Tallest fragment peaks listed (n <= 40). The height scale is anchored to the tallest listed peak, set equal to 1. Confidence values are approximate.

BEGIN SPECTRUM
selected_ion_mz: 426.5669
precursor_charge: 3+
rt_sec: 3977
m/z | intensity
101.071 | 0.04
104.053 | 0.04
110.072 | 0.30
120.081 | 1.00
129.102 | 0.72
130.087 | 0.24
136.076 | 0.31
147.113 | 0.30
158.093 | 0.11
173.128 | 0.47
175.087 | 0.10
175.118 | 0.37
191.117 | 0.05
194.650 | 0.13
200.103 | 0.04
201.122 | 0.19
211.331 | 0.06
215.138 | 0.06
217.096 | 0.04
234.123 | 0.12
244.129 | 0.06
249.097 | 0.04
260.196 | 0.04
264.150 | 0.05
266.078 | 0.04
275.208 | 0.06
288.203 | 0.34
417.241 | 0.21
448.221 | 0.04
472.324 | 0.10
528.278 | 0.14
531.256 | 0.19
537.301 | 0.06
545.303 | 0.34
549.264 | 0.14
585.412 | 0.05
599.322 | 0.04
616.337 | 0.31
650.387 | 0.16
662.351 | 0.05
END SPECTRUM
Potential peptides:
  KDGFTLAQEIR - 99%
Theoretical neutral mass: 1276.6776 Da | Error: +1.0 ppm | Explained intensity: 49% | Backbone bonds with an ion: 8 of 10 | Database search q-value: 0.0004 | Order not shown by the fragments: K1-D2, G3-F4
Fragment matches: {"Imm-Q": 101.071, "Imm-F": 120.081, "y1-NH3": 158.093, "y1": 175.118, "int. AQ": 200.103, "int. TL": 215.138, "b2": 244.129, "y4-H2O 2+": 264.150, "y2": 288.203, "y3": 417.241, "b4": 448.221, "y4-NH3": 528.278, "b5-H2O": 531.256, "y4": 545.303, "b5": 549.264, "y5": 616.337, "b6": 662.351}

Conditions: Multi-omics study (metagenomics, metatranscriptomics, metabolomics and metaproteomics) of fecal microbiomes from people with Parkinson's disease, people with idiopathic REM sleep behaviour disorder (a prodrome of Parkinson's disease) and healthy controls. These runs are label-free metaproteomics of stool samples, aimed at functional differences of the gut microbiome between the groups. Sample details: organism: human gut metagenome; material: feces. Digestion protease: trypsin. For these measurements the instrument was Q Exactive HF.